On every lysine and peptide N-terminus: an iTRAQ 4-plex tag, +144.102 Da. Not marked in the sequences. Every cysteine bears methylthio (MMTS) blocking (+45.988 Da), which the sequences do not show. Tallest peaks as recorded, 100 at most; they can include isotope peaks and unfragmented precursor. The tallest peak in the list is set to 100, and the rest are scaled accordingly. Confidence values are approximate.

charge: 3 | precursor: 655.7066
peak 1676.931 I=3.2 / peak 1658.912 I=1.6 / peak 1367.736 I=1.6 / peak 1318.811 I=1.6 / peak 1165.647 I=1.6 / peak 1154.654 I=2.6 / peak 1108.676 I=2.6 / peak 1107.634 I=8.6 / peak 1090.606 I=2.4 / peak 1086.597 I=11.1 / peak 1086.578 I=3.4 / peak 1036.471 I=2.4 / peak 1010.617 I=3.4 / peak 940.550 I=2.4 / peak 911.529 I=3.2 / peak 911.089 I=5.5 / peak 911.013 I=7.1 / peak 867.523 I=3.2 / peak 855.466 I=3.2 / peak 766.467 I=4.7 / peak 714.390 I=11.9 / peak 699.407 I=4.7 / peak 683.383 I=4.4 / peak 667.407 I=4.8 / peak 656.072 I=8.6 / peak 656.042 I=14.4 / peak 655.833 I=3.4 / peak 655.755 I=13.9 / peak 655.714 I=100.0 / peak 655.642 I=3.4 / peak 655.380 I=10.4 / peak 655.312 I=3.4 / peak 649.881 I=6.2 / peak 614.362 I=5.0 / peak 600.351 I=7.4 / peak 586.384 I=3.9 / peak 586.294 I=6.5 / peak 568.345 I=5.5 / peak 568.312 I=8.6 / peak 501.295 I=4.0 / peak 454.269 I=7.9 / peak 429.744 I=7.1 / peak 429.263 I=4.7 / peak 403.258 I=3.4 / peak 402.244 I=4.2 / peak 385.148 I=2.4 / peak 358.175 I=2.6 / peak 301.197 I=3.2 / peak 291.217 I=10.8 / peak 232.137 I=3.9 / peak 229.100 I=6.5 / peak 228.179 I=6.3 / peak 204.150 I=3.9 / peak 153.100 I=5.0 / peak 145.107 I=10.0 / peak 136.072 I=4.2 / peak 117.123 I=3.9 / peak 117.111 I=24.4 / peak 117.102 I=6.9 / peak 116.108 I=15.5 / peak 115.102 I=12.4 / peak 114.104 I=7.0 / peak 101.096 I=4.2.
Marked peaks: precursor³⁺ 655.714 | reporter ion 117.111 | reporter ion 116.108 | reporter ion 115.102 | y1 291.217 | y3 568.312 | y8 1107.634 | y2 454.269 | b6²⁺ 429.744 | reporter ion 114.104 | reporter ion 117.102 | b5 586.294 | b10²⁺ 649.881 | b11²⁺ 699.407 | y5 766.467 | int KPM 501.295 | a1 204.150 | b1 232.137 | b8 1086.578 | y12 1676.931 | y8-NH3 1090.606
Sequence: SGPAEKPMIVVNYK
Posterior probability: 0.99
Monoisotopic mass: 1964.1130 Da; Error: -7.7 ppm; Explained intensity: 54%; Bond coverage: 10 of 13; From protein: Heat shock 70 kDa protein 3 (HSP70-3, O65719); Neutral mass: 1964.098 Da

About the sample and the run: Organism: Arabidopsis thaliana. Proteolysis: trypsin. The mass spectrometer used for acquisition was TripleTOF 5600.